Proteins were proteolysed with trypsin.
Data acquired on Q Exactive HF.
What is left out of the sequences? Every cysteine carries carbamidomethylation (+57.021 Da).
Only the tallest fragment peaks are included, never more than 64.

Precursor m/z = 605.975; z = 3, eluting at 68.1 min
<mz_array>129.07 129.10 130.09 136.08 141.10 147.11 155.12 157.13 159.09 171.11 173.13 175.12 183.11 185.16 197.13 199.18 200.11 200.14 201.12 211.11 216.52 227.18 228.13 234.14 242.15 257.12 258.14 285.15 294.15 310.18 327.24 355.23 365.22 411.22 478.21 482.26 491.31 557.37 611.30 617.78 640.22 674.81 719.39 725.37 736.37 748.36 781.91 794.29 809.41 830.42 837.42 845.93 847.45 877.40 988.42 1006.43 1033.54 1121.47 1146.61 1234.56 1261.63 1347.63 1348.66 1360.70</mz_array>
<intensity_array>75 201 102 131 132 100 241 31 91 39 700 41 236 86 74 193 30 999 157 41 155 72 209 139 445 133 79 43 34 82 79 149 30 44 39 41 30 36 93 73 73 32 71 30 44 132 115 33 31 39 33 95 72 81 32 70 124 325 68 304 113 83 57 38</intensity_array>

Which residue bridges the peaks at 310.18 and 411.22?
The two peaks differ by 101.04; this matches threonine (T), residue mass 101.05.

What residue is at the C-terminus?
Lysine (K)

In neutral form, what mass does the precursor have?
From (m/z − 1.00728) × 3 we get 1814.903 Da.

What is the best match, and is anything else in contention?
NIGAIIIDEEHEATYK
Confidence in the match: secure

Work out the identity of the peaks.
147.11 is y1; 310.18 is y2; 411.22 is y3; 482.26 is y4; 611.30 is y5; 748.36 is y6; 877.40 is y7; 1006.43 is y8; 1121.47 is y9; 1234.56 is y10; 617.78 is y10++; 1347.63 is y11; 228.13 is b2; 285.15 is b3; 129.10 is y1-H2O; 130.09 is y1-NH3; 211.11 is b2-NH3; 200.14 is a2; 242.15 is internal IGA; 355.23 is internal IGAI; 136.08 is imm. Y

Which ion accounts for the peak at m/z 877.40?
Assignment for m/z 877.40: y7, i.e. the last 7 residues (EHEATYK), charge 1+.

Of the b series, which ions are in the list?
b2 and b3.

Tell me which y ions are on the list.
y1, y2, y3, y4, y5, y6, y7, y8, y9, y10 and y11.